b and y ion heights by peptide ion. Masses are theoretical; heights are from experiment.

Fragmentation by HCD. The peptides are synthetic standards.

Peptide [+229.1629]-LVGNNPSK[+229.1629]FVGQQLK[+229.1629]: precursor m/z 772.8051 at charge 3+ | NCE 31
343.254 Th, 51 "b1"
376.276 Th, 46 "y1"
442.323 Th, 31 "b2"
489.360 Th, 21 "y2"
499.344 Th, 7 "b3"
613.387 Th, 9 "b4"
617.418 Th, 15 "y3"
634.890 Th, 45 "b8^2"
703.450 Th, 13 "y8^2"
708.424 Th, 56 "b9^2"
727.430 Th, 33 "b5"
745.477 Th, 15 "y4"
757.958 Th, 64 "b10^2"
786.469 Th, 22 "b11^2"
795.493 Th, 55 "y10^2"
802.498 Th, 75 "y5"
850.498 Th, 28 "b12^2"
852.514 Th, 17 "y11^2"
901.567 Th, 31 "y6"
914.528 Th, 37 "b13^2"
938.046 Th, 59 "y13^2"
971.070 Th, 24 "b14^2"
987.580 Th, 100 "y14^2"
1048.635 Th, 26 "y7"

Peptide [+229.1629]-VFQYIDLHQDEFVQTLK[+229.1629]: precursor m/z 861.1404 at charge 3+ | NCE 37
329.239 Th, 18 "b1"
376.276 Th, 40 "y1"
476.307 Th, 11 "b2"
489.360 Th, 24 "y2"
590.407 Th, 34 "y3"
604.366 Th, 29 "b3"
623.345 Th, 14 "b8^2"
687.374 Th, 17 "b9^2"
718.466 Th, 42 "y4"
737.399 Th, 7 "y10^2"
744.888 Th, 33 "b10^2"
767.429 Th, 29 "b4"
793.941 Th, 2 "y11^2"
809.409 Th, 33 "b11^2"
817.534 Th, 26 "y5"
880.513 Th, 13 "b5"
882.943 Th, 12 "b12^2"
932.478 Th, 4 "b13^2"
964.603 Th, 14 "y6"
995.540 Th, 100 "b6"
1093.646 Th, 10 "y7"
1108.624 Th, 40 "b7"
1208.672 Th, 16 "y8"
1245.683 Th, 5 "b8"
1336.731 Th, 10 "y9"
1473.790 Th, 2 "y10"

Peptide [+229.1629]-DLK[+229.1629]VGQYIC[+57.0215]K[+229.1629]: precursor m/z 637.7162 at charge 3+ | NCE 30
268.657 Th, 3 "y2^2"
345.197 Th, 37 "b1"
376.276 Th, 35 "y1"
406.731 Th, 4 "y4^2"
408.273 Th, 24 "b3^2"
457.807 Th, 44 "b4^2"
486.318 Th, 21 "b5^2"
536.306 Th, 62 "y2"
550.347 Th, 84 "b6^2"
631.879 Th, 100 "b7^2"
649.390 Th, 40 "y3"
688.421 Th, 61 "b8^2"
727.434 Th, 11 "y8^2"
768.436 Th, 9 "b9^2"
783.976 Th, 38 "y9^2"
812.454 Th, 19 "y4"
940.512 Th, 6 "y5"
997.534 Th, 15 "y6"
1096.602 Th, 5 "y7"

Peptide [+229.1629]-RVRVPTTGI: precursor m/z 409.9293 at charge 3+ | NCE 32
132.102 Th, 69 "y1"
189.123 Th, 63 "y2"
193.639 Th, 5 "b1^2"
290.171 Th, 5 "y3"
321.224 Th, 21 "b3^2"
370.758 Th, 8 "b4^2"
386.271 Th, 3 "b1"
419.285 Th, 6 "b5^2"
469.809 Th, 22 "b6^2"
488.271 Th, 3 "y5"
520.332 Th, 31 "b7^2"
548.843 Th, 100 "b8^2"

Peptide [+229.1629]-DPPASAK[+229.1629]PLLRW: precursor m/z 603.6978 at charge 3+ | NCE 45
205.097 Th, 2 "y1"
342.713 Th, 4 "y5^2"
345.197 Th, 100 "b1"
361.198 Th, 3 "y2"
442.250 Th, 14 "b2"
474.282 Th, 2 "y3"
563.337 Th, 16 "b7^2"
587.366 Th, 3 "y4"
600.377 Th, 2 "y8^2"
610.340 Th, 3 "b4"
635.895 Th, 2 "y9^2"
668.405 Th, 4 "b9^2"
684.419 Th, 24 "y5"
697.372 Th, 2 "b5"
724.948 Th, 2 "b10^2"
732.948 Th, 12 "y11^2"
768.409 Th, 1 "b6"
1199.746 Th, 1 "y8"
1270.783 Th, 1 "y9"
1367.836 Th, 2 "y10"

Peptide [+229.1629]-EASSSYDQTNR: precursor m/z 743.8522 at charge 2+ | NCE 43
175.119 Th, 46 "y1"
289.162 Th, 10 "y2"
359.213 Th, 56 "b1"
390.210 Th, 8 "y3"
430.250 Th, 27 "b2"
517.282 Th, 26 "b3"
518.268 Th, 100 "y4"
604.314 Th, 21 "b4"
691.346 Th, 36 "b5"
854.409 Th, 13 "b6"
969.436 Th, 48 "b7"
970.422 Th, 22 "y8"
1057.454 Th, 10 "y9"
1128.492 Th, 20 "y10"
1312.585 Th, 11 "b10"

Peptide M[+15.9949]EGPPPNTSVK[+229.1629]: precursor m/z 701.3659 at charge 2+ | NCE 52
277.085 Th, 41 "b2"
334.107 Th, 17 "b3"
376.276 Th, 100 "y1"
475.344 Th, 31 "y2"
486.290 Th, 5 "y7^2"
562.376 Th, 40 "y3"
663.424 Th, 27 "y4"
777.467 Th, 20 "y5"
874.520 Th, 25 "y6"
971.572 Th, 5 "y7"

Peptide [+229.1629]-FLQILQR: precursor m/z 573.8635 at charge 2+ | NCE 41
175.119 Th, 50 "y1"
303.178 Th, 7 "y2"
377.239 Th, 29 "b1"
416.262 Th, 7 "y3"
490.323 Th, 36 "b2"
529.346 Th, 7 "y4"
618.381 Th, 100 "b3"
657.404 Th, 9 "y5"
731.465 Th, 46 "b4"
770.488 Th, 19 "y6"
844.549 Th, 12 "b5"

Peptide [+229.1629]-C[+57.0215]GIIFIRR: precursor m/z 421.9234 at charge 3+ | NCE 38
175.119 Th, 88 "y1"
222.656 Th, 4 "y3^2"
296.190 Th, 12 "y4^2"
331.220 Th, 4 "y2"
352.732 Th, 10 "y5^2"
390.201 Th, 25 "b1"
409.274 Th, 3 "y6^2"
437.785 Th, 7 "y7^2"
444.304 Th, 9 "y3"
447.222 Th, 100 "b2"
545.326 Th, 7 "b7^2"
560.306 Th, 82 "b3"
591.373 Th, 15 "y4"
673.390 Th, 22 "b4"
704.457 Th, 6 "y5"
820.459 Th, 5 "b5"
874.562 Th, 3 "y7"

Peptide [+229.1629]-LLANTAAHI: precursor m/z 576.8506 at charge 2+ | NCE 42
132.102 Th, 1 "y1"
269.161 Th, 100 "y2"
340.198 Th, 12 "y3"
343.254 Th, 53 "b1"
411.235 Th, 2 "y4"
456.338 Th, 55 "b2"
511.303 Th, 2 "b8^2"
527.375 Th, 56 "b3"
641.418 Th, 69 "b4"
742.466 Th, 67 "b5"
813.503 Th, 64 "b6"
884.540 Th, 32 "b7"

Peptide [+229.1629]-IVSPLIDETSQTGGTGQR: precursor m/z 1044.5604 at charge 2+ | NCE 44
175.119 Th, 26 "y1"
303.178 Th, 3 "y2"
343.254 Th, 100 "b1"
360.199 Th, 6 "y3"
442.323 Th, 40 "b2"
461.247 Th, 4 "y4"
518.268 Th, 4 "y5"
529.355 Th, 27 "b3"
575.290 Th, 9 "y6"
626.407 Th, 2 "b4"
676.337 Th, 6 "y7"
739.492 Th, 16 "b5"
804.396 Th, 4 "y8"
852.576 Th, 4 "b6"
873.437 Th, 1 "y17^2"
891.428 Th, 6 "y9"
967.603 Th, 5 "b7"
992.476 Th, 9 "y10"
1096.645 Th, 2 "b8"
1121.518 Th, 17 "y11"
1236.545 Th, 5 "y12"
1349.629 Th, 2 "y13"
1559.766 Th, 2 "y15"
1646.798 Th, 2 "y16"

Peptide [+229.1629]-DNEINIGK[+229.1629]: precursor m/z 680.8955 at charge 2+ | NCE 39
345.197 Th, 76 "b1"
376.276 Th, 36 "y1"
433.297 Th, 100 "y2"
459.240 Th, 28 "b2"
546.381 Th, 32 "y3"
588.283 Th, 88 "b3"
660.424 Th, 44 "y4"
701.367 Th, 31 "b4"
773.508 Th, 17 "y5"
815.410 Th, 53 "b5"
902.551 Th, 5 "y6"
928.494 Th, 15 "b6"
985.515 Th, 6 "b7"
1016.594 Th, 9 "y7"